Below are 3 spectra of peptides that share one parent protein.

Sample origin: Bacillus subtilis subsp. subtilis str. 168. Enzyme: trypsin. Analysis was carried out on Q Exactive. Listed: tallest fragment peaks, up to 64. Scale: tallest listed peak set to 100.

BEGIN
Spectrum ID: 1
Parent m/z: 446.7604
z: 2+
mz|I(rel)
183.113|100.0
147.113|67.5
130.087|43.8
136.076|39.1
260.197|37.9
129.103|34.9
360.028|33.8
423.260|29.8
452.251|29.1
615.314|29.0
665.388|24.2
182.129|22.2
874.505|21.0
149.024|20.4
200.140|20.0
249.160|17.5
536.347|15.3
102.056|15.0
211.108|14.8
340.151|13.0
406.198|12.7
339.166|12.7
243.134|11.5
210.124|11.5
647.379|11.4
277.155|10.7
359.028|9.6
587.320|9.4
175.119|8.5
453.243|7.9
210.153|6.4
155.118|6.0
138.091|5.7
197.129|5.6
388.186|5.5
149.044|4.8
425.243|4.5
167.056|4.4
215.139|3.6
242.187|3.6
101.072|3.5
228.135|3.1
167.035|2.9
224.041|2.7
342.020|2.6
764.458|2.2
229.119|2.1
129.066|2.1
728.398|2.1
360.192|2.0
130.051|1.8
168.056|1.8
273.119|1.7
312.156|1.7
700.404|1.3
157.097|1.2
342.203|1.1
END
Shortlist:
1) QVELYIK (secure, 99%)
Fragment matches: 147.11 = y1 | 260.20 = y2 | 423.26 = y3 | 536.35 = y4 | 665.39 = y5 | 764.46 = y6 | 228.14 = b2 | 129.10 = y1-H2O | 130.09 = y1-NH3 | 242.19 = y2-H2O | 647.38 = y5-H2O | 210.12 = b2-H2O | 211.11 = b2-NH3 | 339.17 = b3-H2O | 340.15 = b3-NH3 | 452.25 = b4-H2O | 615.31 = b5-H2O | 728.40 = b6-H2O | 101.07 = a1 | 200.14 = a2 | 215.14 = int(EL-CO) | 229.12 = int(VE) | 243.13 = int(EL) | 249.16 = int(LY-CO) | 277.16 = int(LY) | 342.20 = int(VEL) | 388.19 = int(ELY-H2O) | 406.20 = int(ELY) | 102.06 = immonium E | 136.08 = immonium Y

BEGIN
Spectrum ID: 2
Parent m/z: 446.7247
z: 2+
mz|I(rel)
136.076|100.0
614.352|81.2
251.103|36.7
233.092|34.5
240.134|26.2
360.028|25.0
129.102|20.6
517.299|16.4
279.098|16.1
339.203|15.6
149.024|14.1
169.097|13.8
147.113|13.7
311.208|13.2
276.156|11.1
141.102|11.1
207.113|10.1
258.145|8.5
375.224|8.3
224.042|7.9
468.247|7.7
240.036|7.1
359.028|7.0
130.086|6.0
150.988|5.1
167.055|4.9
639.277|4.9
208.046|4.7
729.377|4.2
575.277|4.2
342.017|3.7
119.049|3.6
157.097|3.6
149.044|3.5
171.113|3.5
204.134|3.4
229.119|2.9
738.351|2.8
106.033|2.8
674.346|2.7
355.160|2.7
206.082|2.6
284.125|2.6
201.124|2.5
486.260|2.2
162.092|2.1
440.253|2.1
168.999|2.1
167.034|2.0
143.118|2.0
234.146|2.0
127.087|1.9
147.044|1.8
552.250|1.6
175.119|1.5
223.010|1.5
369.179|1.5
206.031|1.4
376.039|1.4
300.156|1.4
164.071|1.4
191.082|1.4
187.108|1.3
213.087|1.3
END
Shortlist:
1) YDPAAVEK (secure, 99%)
Fragment matches: 147.11 = y1 | 276.16 = y2 | 375.22 = y3 | 517.30 = y5 | 614.35 = y6 | 729.38 = y7 | 279.10 = b2 | 129.10 = y1-H2O | 130.09 = y1-NH3 | 258.15 = y2-H2O | 251.10 = a2 | 141.10 = int(PA-CO) | 143.12 = int(AV-CO) | 169.10 = int(PA) | 171.11 = int(AV) | 201.12 = int(VE-CO) | 213.09 = int(DP) | 229.12 = int(VE) | 240.13 = int(PAA) | 284.13 = int(DPA) | 300.16 = int(AVE) | 339.20 = int(PAAV) | 355.16 = int(DPAA) | 468.25 = int(PAAVE) | 136.08 = immonium Y

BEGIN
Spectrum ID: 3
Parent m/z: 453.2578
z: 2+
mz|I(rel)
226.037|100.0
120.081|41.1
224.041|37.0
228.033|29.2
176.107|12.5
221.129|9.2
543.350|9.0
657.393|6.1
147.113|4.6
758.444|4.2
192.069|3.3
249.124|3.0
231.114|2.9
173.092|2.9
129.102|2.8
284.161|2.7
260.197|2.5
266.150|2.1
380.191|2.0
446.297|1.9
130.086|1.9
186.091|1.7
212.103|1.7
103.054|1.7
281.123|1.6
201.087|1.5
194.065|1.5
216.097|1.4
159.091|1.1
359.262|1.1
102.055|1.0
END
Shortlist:
1) FTNPSVLK (secure, 99%)
Fragment matches: 147.11 = y1 | 260.20 = y2 | 359.26 = y3 | 446.30 = y4 | 543.35 = y5 | 657.39 = y6 | 758.44 = y7 | 249.12 = b2 | 129.10 = y1-H2O | 130.09 = y1-NH3 | 231.11 = b2-H2O | 221.13 = a2 | 266.15 = int(PSV-H2O) | 284.16 = int(PSV) | 120.08 = immonium F

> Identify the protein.
Valine--tRNA ligase (valS, Q05873).

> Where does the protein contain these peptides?
YDPAAVEK (12-19), QVELYIK (751-757), FTNPSVLK (777-784).

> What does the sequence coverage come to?
The peptides include 23 of the 880 residues of the protein (3%).